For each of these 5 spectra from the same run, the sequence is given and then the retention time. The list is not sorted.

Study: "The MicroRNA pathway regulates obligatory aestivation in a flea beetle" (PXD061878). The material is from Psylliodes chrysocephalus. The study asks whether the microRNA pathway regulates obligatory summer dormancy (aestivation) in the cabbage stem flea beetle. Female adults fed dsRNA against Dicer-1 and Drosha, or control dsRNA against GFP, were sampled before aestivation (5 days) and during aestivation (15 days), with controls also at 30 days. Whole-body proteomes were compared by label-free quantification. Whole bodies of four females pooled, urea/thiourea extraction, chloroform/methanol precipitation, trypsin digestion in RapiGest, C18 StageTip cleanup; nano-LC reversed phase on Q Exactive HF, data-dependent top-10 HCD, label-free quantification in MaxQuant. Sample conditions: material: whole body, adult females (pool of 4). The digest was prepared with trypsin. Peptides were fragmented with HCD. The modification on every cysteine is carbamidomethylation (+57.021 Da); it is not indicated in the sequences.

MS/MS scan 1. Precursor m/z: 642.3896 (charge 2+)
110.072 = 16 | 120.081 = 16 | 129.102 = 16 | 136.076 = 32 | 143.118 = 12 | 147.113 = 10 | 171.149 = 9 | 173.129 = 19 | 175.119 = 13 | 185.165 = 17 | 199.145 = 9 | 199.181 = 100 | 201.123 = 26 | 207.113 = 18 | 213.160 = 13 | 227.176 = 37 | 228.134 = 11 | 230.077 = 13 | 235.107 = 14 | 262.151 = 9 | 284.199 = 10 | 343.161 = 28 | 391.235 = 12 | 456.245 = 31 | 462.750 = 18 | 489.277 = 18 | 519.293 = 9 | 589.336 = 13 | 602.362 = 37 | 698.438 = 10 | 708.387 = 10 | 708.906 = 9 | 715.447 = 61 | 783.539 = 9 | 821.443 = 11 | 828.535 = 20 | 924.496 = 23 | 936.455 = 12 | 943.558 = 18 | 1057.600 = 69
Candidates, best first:
- LINDIILNISR, 0.99
Explained peaks:
173.129,internal-IS-CO
175.119,y1
199.181,a2
201.123,internal-IS
227.176,b2
228.134,internal-IN
230.077,internal-ND
262.151,y2
343.161,internal-IND
456.245,b4
489.277,y4
602.362,y5
715.447,y6
828.535,y7
943.558,y8
1057.600,y9
Elution time: 64.2 minutes

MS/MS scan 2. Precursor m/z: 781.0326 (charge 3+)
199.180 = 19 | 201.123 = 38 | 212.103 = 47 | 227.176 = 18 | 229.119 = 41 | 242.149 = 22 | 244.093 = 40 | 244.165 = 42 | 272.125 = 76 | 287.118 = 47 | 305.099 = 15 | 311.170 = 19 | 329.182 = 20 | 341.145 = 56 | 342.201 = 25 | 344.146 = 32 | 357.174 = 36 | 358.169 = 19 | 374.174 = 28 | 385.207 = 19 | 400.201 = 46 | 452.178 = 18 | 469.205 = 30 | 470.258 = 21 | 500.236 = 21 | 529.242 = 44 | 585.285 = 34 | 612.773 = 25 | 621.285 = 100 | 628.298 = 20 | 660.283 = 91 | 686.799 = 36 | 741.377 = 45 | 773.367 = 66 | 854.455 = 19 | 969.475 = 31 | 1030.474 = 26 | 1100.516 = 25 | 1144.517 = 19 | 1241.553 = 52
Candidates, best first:
- GVDLDQLLDMPNEQLMELMH, 0.99
Explained peaks:
199.180,internal-LL-CO
201.123,internal-DL-CO
212.103,internal-PN
227.176,internal-LL
229.119,internal-DL
242.149,internal-QL
244.093,internal-DQ
272.125,b3
287.118,y2
341.145,internal-PNE
342.201,internal-LLD
344.146,internal-DLD
357.174,internal-LDQ
374.174,internal-LME
385.207,b4
400.201,y3
469.205,internal-PNEQ
470.258,internal-LDQL
500.236,b5
529.242,y4
612.773,y10-NH3++
621.285,y10++
628.298,b6
660.283,y5
686.799,y11++
741.377,b7
773.367,y6
854.455,b8
969.475,b9
1030.474,y8
1100.516,b10
1144.517,y9
1241.553,y10
Elution time: 90.4 minutes

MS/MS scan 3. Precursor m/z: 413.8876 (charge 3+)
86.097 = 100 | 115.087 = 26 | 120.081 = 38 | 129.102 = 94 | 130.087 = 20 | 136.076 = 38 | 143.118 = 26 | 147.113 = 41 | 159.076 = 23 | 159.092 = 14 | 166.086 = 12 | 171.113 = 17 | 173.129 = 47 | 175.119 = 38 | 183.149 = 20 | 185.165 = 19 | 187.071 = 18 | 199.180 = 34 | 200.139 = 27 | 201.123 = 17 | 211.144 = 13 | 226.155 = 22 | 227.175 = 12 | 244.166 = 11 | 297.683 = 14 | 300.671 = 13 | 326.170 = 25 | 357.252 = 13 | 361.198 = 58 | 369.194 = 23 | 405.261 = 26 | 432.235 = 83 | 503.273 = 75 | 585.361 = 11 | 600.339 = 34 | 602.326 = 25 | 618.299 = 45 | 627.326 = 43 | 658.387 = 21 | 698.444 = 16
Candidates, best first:
- PKPLDADAAWR, 0.99
Explained peaks:
86.097,immonium L/I
159.092,immonium W
175.119,y1
226.155,b2
326.170,internal-PLD
361.198,y2
369.194,b7++
432.235,y3
503.273,y4
618.299,y5
Elution time: 24.6 minutes

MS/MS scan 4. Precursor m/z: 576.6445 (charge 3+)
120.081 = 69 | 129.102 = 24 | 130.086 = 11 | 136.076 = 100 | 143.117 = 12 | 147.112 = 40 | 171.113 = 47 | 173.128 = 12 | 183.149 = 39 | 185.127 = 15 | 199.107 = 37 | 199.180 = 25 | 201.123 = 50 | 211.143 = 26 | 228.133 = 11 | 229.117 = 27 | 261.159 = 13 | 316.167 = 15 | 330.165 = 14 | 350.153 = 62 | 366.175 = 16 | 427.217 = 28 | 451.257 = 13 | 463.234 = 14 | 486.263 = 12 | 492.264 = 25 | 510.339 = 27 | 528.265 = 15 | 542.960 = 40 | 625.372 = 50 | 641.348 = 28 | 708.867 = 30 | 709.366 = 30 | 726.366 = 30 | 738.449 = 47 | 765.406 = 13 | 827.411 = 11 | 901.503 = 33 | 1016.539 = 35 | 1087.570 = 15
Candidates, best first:
- TPLTDLADYLDHLLK, 0.99
Explained peaks:
129.102,y1-H2O
130.086,y1-NH3
136.076,immonium Y
147.112,y1
171.113,a2
183.149,internal-PL-CO
185.127,internal-LA
199.107,b2
201.123,internal-DL-CO
211.143,internal-PL
229.117,internal-DL
330.165,internal-LTD
366.175,internal-LDH
427.217,internal-PLTD
451.257,y7++
510.339,y4
528.265,b5
542.960,y14+++
625.372,y5
641.348,b6
708.867,y12++
709.366,y12++ 13C
738.449,y6
765.406,y13++
827.411,b8
901.503,y7
1016.539,y8
1087.570,y9
Elution time: 85.6 minutes

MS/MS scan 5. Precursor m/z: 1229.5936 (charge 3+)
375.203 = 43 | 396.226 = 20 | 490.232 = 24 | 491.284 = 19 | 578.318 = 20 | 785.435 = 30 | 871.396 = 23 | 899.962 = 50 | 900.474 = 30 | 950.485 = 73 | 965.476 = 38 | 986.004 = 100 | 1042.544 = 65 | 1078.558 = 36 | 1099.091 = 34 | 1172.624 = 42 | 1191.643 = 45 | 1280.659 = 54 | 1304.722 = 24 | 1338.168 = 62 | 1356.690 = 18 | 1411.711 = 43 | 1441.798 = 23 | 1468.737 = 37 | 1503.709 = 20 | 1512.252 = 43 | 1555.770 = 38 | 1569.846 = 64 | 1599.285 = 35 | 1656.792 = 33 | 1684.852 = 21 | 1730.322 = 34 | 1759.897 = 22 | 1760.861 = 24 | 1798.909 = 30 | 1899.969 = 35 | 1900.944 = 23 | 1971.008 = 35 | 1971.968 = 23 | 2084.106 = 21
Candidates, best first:
- NIFDSSSNFDTDFLLATGGN[Deamidated]GAHLLLNCLSGSSLK, 0.98
Explained peaks:
375.203,b3
490.232,b4
491.284,y5
578.318,y6
785.435,y15++
899.962,y18++
950.485,y19++
965.476,y9
986.004,y20++
1042.544,y21++
1078.558,y10
1099.091,y22++
1172.624,y23++
1191.643,y11
1280.659,y25++
1304.722,y12
1338.168,y26++
1411.711,y27++
1441.798,y13
1468.737,y28++
1503.709,y29-NH3++
1512.252,y29++
1555.770,y30++
1569.846,y15
1599.285,y31++
1656.792,y32++
1684.852,y16
1730.322,y33++
1798.909,y18
1899.969,y19
1971.008,y20
2084.106,y21
Elution time: 89.2 minutes